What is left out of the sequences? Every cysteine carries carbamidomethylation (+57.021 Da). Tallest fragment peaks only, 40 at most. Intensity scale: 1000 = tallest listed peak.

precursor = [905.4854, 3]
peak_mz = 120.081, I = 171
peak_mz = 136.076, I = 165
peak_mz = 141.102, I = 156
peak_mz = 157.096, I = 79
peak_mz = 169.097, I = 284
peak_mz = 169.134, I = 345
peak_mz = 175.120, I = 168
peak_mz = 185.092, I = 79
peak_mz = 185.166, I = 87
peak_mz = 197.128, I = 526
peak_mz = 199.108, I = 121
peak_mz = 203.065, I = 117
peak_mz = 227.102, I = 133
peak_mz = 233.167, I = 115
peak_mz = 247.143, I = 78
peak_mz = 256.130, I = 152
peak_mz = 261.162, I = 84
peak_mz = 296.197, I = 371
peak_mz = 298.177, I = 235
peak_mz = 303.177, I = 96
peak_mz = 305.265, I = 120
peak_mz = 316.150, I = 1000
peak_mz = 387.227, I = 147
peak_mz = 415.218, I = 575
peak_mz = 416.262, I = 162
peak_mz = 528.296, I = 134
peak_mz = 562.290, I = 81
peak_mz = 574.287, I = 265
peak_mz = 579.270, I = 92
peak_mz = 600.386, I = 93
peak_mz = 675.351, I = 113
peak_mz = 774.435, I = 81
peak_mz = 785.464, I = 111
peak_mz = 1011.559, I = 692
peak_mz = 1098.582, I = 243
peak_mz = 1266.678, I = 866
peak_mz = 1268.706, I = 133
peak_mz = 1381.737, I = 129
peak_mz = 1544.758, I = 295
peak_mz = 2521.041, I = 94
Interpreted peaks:
mz,ion
175.120,y1
303.177,y2
416.262,y3
600.386,y5
785.464,y7
1011.559,y9
1098.582,y10
1266.678,y12
1544.758,y14
203.065,b2
316.150,b3
415.218,b4
528.296,b5
774.435,b7
141.102,PA-28 internal
157.096,SP-28 internal
169.097,PA internal
169.134,PV-28 internal
185.092,SP internal
197.128,PV internal
199.108,TP internal
227.102,PE internal
247.143,FV internal
256.130,PAS internal
296.197,PVV internal
298.177,VTP internal
574.287,PVVYD internal
120.081,F immonium
136.076,Y immonium
Sequences that fit:
1. SDLVIFVTPVVYDPASPENAALLQR 99%
Formula: C124H196N30O38
Precursor mass error: +0.6 ppm
Share of listed intensity explained: 87%
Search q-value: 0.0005
Observed mass: 2713.434 Da
Residues whose order the peaks leave open: S1-D2, F6-V7, T8-V11, Y12-D13, P14-A15, P17-E18, N19-A20, A21-L22

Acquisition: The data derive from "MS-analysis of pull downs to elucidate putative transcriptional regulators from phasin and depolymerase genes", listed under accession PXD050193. Sampled organism(s): Cupriavidus necator H16. Sample conditions: strain: Re2058/pCB113 (derived from H16); material: promoter pull-down eluate from crude protein extract; medium: mineral salts medium with canola oil and urea; treatment: promoter DNA pull-down. The peptides result from digestion with trypsin. The instrument was Q Exactive HF. Peaks come from MaxQuant's processed lists, in which most multiply charged fragments are given as 1+.